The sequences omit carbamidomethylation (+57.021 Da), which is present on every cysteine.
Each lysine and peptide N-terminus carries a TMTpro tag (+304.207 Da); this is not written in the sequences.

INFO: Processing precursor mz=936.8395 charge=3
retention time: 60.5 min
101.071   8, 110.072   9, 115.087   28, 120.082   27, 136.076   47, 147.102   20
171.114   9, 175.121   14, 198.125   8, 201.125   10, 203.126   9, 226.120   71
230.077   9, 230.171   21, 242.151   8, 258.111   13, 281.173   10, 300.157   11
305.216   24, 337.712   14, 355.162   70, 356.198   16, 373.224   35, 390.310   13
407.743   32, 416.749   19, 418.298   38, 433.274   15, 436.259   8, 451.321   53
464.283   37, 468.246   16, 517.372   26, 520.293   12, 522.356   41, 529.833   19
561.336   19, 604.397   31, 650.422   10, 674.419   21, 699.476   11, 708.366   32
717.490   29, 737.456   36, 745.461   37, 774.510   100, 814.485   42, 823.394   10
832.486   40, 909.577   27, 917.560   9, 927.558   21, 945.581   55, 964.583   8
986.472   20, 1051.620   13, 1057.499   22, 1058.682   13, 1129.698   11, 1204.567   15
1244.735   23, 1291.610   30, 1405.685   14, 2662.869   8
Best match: LVSIGYPQELLSFAYDSTFPTR 99%
Mods: only the fixed ones | Monoisotopic mass: 2807.4706 Da | Explained intensity: 42% | Taxon: Mus musculus | Observed mass: 2807.497 Da
Explained peaks: [(175.121, "y1"), (373.224, "y3"), (520.293, "y4"), (708.366, "y6"), (823.394, "y7"), (986.472, "y8"), (1057.499, "y9"), (1204.567, "y10"), (1291.610, "y11"), (418.298, "b1"), (517.372, "b2"), (604.397, "b3"), (717.490, "b4"), (774.510, "b5"), (356.198, "y3-NH3"), (699.476, "b4-H2O"), (390.310, "a1"), (355.162, "int(PQE)"), (468.246, "int(PQEL)"), (101.071, "Imm-Q"), (120.082, "Imm-F"), (136.076, "Imm-Y"), (305.216, "intact tag")]
Probably mixed in: QQLASLIADLQSSVSNLSQAK (3+), giving y1 451.321, b2 561.336, y3 650.422, b3 674.419, y4 737.456, b4 745.461, b5 832.486, b6 945.581, y6 964.583, y7 1051.620, b8 1129.698, b9 1244.735

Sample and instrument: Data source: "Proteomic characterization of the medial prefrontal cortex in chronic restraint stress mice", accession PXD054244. Taxon: Mus musculus. The protein sample was treated with trypsin for digestion. Run on Orbitrap Fusion Lumos.